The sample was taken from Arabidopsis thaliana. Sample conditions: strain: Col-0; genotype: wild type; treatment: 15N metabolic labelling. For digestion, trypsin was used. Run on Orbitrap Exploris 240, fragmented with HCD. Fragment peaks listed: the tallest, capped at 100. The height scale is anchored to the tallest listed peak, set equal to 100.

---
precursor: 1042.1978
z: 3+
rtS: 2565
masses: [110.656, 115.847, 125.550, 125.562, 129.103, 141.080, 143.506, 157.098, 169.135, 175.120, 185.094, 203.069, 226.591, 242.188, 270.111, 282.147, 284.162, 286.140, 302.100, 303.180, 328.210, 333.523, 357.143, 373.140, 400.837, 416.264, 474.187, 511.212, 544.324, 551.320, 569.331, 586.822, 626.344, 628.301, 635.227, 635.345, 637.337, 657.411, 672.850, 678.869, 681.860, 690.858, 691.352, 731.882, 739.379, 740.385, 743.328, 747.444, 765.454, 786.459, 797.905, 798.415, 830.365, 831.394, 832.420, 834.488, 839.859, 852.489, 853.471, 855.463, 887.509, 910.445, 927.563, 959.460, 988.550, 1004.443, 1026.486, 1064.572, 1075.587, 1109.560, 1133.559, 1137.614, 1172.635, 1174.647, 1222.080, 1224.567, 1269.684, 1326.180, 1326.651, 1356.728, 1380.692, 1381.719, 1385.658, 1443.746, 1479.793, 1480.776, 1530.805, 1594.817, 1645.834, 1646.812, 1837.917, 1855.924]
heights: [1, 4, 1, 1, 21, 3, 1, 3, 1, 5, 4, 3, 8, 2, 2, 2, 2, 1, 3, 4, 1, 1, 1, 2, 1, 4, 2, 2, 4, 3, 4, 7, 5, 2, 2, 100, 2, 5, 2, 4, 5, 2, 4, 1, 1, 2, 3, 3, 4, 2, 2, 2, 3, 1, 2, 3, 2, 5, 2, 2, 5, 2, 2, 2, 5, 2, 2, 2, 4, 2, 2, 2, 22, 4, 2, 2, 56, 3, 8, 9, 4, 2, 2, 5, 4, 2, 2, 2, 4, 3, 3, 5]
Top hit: Q(deam)LKPTPVSPDGSTAVDSSSPPSTTELQIQR [almost certain]
Modifications: deamidation on Q1; Elemental formula: C132H218N36O51; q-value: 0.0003; Measured neutral mass: 3123.572 Da; Residues the ladder does not order: Q1-T5, P6-V7, P9-D10, G11-A14
Explained peaks: 157.098 (int SP-CO) | 175.120 (y1) | 185.094 (int SP) | 203.069 (int DS) | 242.188 (int LK) | 270.111 (int PDG) | 282.147 (int SPP) | 284.162 (int PVS) | 286.140 (int AVD) | 303.180 (y2) | 357.143 (int SPDG) | 416.264 (y3) | 544.324 (y4) | 551.320 (b5-H2O) | 569.331 (b5) | 586.822 (y10++) | 626.344 (y11-H2O++) | 635.345 (y11++) | 657.411 (y5) | 678.869 (y12++) | 681.860 (b14-H2O++) | 690.858 (b14++) | 731.882 (b15-NH3++) | 740.385 (b15++) | 747.444 (b7-H2O) | 765.454 (b7) | 786.459 (y6) | 797.905 (b16++) | 832.420 (b17-H2O++) | 834.488 (b8-H2O) | 852.489 (b8) | 887.509 (y7) | 988.550 (y8) | 1064.572 (b10) | 1075.587 (y9) | 1172.635 (y10) | 1269.684 (y11) | 1356.728 (y12) | 1380.692 (b14) | 1443.746 (y13) | 1479.793 (b15) | 1530.805 (y14) | 1594.817 (b16) | 1645.834 (y15) | 1837.917 (b19-H2O) | 1855.924 (b19)